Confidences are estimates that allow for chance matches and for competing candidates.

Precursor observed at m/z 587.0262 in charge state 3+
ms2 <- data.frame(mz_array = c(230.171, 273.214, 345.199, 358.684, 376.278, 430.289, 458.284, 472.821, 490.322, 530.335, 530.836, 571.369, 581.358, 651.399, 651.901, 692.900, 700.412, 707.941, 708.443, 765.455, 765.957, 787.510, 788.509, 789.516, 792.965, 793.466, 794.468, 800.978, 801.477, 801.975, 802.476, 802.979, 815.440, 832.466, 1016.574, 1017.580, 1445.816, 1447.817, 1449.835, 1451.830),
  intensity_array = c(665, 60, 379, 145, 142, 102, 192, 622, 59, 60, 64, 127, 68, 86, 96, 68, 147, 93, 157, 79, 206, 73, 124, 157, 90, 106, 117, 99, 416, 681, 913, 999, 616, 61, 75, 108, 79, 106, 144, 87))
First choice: (+229.16)-DILEDK(+229.16)PNK(+229.16)
Reliability: 99%
Alternative assignments: -
Modifications: a TMT 6/10/11-plex tag on the N-terminus, a TMT 6/10/11-plex tag on K6 and a TMT 6/10/11-plex tag on K9 | Monoisotopic mass: 1758.0496 Da | Precursor mass error: +4.1 ppm | Matched intensity: 42% | Cleavages seen: 7 of 8 | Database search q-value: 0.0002 | Source protein: Molybdopterin oxidoreductase (Dhaf_3471, B8FQ28) | Protein positions: 466-474 | Stretches of unproven order: K6-P7
Fragment assignments:
- 230.171: tag ion
- 345.199: b1
- 376.278: y1
- 430.289: a2
- 458.284: b2
- 472.821: y4²⁺
- 490.322: y2
- 530.335: y5²⁺
- 530.836: y5²⁺ M+1
- 571.369: b3
- 581.358: parent-NH3³⁺
- 651.399: y7²⁺
- 651.901: y7²⁺ M+1
- 700.412: b4
- 707.941: y8²⁺
- 708.443: y8²⁺ M+1
- 815.440: b5

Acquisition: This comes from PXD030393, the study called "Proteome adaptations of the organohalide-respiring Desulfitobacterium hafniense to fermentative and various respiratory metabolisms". The sample under study is from Desulfitobacterium hafniense DCB-2. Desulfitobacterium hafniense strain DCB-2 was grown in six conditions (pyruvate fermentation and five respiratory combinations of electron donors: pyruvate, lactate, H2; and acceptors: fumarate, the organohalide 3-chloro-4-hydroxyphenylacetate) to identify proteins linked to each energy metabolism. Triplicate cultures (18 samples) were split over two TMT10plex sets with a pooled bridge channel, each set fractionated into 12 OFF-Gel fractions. Proteolytic enzyme: trypsin. How were the spectra acquired? On Orbitrap Fusion Lumos, using HCD.